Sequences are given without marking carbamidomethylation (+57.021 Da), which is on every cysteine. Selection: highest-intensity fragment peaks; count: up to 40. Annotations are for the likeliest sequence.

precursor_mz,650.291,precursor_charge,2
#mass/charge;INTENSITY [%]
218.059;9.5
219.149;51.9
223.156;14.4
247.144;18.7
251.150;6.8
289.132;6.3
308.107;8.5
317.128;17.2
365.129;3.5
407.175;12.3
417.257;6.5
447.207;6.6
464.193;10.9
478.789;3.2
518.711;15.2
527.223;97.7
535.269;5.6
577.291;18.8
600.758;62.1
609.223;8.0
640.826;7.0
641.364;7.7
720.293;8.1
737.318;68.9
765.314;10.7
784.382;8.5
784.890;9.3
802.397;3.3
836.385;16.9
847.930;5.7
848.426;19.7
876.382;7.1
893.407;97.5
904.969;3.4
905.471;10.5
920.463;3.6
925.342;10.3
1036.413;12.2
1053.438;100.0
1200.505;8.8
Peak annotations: 1053.44 -> y8, 527.22 -> y8^2+, 893.41 -> y7, 737.32 -> y5, 600.76 -> y9^2+, 219.15 -> a2, 577.29 -> y4, 247.14 -> b2, 317.13 -> internal CGV, 836.39 -> y6, 518.71 -> y8-NH3^2+, 407.18 -> b3, 1036.41 -> y8-NH3, 464.19 -> b4, 218.06 -> internal CG, 1200.51 -> y9, 308.11 -> internal FC, 720.29 -> y5-NH3, 876.38 -> y7-NH3, 447.21 -> y7^2+, 417.26 -> y3, 365.13 -> internal FCG
Assignment: VFCGVCCNRK - high, 99%
Matched intensity: 82%; From protein: Zinc finger FYVE domain-containing protein 16 (ZFYVE16, Q7Z3T8); Protein positions: 775-784; Measured neutral mass: 1298.567 Da; Residues whose order the peaks leave open: N8-K10

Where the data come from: Sample from Homo sapiens. Sample conditions: run type: fraction series; material: cell lysate tryptic digest; method: 2D SCX-RP UHPLC-MS/MS, short gradients; fraction: SCX 100 mM salt step. The sample was digested using trypsin. Fragmentation method: HCD.